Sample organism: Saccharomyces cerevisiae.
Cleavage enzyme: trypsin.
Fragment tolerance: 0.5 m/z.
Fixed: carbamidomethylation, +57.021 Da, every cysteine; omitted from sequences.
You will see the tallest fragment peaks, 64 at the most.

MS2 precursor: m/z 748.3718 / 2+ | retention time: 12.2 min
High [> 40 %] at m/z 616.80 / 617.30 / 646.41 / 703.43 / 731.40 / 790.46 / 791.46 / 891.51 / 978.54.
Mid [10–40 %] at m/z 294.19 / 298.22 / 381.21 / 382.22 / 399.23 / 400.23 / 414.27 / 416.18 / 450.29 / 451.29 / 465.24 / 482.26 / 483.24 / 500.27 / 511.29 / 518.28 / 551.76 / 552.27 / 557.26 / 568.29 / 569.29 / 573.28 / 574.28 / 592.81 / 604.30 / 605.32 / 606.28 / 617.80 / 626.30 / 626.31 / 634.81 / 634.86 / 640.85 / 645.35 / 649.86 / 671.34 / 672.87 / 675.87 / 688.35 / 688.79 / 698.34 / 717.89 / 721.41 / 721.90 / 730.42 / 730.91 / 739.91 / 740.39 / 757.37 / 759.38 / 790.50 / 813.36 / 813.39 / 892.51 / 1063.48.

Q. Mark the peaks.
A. y3 +FQR 450.29, y5 +PV 646.41, y6 +G 703.43, y7 +S 790.46, y8 +T 891.51, y9 +S 978.54, b5 518.28, b6 +S 605.32, b3-18 298.22, b4-18 399.23, b5-18 500.27, b7-18 688.35, y8 isotope 892.51

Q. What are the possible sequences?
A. LDSTTSTSGPVFQR
Confidence: 99%